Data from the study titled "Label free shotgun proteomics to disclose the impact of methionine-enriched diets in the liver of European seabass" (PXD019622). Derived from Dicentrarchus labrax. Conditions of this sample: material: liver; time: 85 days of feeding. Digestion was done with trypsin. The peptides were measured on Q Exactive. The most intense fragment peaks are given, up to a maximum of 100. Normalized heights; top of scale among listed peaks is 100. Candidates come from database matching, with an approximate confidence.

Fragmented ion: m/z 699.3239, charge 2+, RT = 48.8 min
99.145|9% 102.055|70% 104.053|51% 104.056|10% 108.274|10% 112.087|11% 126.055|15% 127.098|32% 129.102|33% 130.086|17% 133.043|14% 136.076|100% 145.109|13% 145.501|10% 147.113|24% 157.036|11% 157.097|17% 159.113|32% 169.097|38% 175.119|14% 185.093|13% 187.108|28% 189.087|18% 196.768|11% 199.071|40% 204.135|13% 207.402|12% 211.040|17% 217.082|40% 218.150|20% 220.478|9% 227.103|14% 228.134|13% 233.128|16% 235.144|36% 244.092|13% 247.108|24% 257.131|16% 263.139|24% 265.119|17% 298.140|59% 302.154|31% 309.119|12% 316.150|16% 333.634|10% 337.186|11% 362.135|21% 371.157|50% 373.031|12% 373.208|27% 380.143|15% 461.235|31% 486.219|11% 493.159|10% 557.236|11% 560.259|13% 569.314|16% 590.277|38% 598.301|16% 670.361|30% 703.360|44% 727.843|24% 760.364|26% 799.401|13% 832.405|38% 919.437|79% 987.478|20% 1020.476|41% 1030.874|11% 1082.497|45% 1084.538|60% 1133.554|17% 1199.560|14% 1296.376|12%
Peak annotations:
- imm(Y), 136.076
- y8, 919.437
- imm(E), 102.055
- b3-18, 298.140
- y9, 1082.497
- y6, 703.360
- y7, 832.405
- y5, 590.277
- b2-18, 169.097
- y1-18, 129.102
- a2, 159.113
- y4, 461.235
- b2, 187.108
- y1, 147.113
- int(SEY-18), 362.135
- y2, 218.150
- y1-17, 130.086
- b3, 316.150
- int(SEY), 380.143
- int(ELEN), 486.219
Leading candidate: VSEYSELENEAK, probability 99%
Modifications: none
Molecular formula: C59H92N14O25
Error: -1.8 ppm
Matched intensity: 42%
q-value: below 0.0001
Source protein: Canalicular multispecific organic anion transporter 1 (abcc2, A0A8P4K7F6)
Taxon: Dicentrarchus labrax
Measured neutral mass: 1396.633 Da